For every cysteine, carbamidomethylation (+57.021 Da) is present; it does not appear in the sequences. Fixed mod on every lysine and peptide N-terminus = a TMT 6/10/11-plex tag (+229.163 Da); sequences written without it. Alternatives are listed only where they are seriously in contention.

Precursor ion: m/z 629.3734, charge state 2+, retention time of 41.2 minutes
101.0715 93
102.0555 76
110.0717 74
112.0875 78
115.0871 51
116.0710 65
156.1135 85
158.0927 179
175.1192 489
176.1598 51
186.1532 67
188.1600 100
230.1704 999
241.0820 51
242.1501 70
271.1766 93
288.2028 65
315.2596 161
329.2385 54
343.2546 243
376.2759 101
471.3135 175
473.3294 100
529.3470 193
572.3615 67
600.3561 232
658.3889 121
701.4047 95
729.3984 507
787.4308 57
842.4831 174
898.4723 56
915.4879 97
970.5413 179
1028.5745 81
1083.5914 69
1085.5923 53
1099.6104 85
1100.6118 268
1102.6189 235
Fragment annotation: 175.1192 = y1 +R, 288.2028 = y2 +L, 529.3470 = y4 +IQ, 658.3889 = y5 +E, 787.4308 = y6 +E, 915.4879 = y7 +Q, 343.2546 = b1 +L, 471.3135 = b2 +Q, 600.3561 = b3 +E, 729.3984 = b4 +E, 842.4831 = b5 +I, 970.5413 = b6 +Q, 158.0927 = y1-NH3, 271.1766 = y2-NH3, 898.4723 = y7-NH3, 315.2596 = a1, 572.3615 = a3, 701.4047 = a4, 242.1501 = internal IQ, 101.0715 = Q immonium, 102.0555 = E immonium, 112.0875 = R-NH3 immonium, 230.1704 = intact tag
Proposed sequence: LQEEIQLR
Probability: 0.99
Mods: only the fixed ones; Formula: C52[13C]4H97N14[15N]O17; Theoretical neutral mass: 1256.7291 Da; Intensity explained: 74%; Species: Mus musculus; Measured neutral mass: 1256.732 Da; Stretches of unproven order: none

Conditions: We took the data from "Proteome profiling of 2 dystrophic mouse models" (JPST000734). Sampled organism(s): Mus musculus. Sample conditions: strain: C57BL/6 background; material: tibialis anterior muscle; health: mixed: healthy and Duchenne muscular dystrophy models; time: 16 weeks of age; multiplexed genotypes: wild type, mdx, mdx52 (3 mice each); fraction: IEF fraction 70. Digest: trypsin. Spectra were acquired by HCD fragmentation; the instrument was Q Exactive.